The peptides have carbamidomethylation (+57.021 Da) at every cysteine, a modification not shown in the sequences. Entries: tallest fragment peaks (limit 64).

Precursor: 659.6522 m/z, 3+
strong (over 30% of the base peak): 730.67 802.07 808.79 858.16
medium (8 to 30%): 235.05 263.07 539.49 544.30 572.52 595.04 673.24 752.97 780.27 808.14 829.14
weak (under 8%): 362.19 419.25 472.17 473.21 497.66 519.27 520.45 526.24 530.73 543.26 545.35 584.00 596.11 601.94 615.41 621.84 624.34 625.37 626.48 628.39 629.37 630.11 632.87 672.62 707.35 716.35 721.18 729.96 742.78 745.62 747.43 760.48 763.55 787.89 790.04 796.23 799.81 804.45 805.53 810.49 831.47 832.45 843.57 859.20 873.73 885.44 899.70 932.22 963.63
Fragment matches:
519.27,y5
831.47,y8 +PSK
595.04,y11²⁺ +GHY
730.67,y14²⁺ +DGV
780.27,y15²⁺ +V
539.49,y16³⁺ +G
858.16,y17²⁺ +V
572.52,y17³⁺
263.07,b2 +DF
362.19,b3 +V
419.25,b4 +G
716.35,y7-H2O
235.05,a2
673.24,y13²⁺ or b7-NH3
808.79,b16²⁺ or y16²⁺
832.45,y8+i
ID: DFVGVDGVGHYPSKASEGR
Conf.: 99%
Modified residues: none
Elemental formula: C86H129N25O29
Monoisotopic mass: 1975.9388 Da
Backbone bonds with an ion: 7 of 18
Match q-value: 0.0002
Organism: Schizosaccharomyces pombe

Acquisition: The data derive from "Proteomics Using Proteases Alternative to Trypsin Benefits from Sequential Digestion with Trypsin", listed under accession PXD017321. The analysed material came from Schizosaccharomyces pombe OY26. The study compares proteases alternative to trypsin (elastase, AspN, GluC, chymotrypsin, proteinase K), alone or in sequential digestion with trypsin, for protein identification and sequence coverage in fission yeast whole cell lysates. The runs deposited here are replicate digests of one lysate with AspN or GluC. Digestion of the proteins employed Asp-N. MS2 spectra: CID, acquired on LTQ Orbitrap Elite. Fragment tolerance: 0.5 m/z.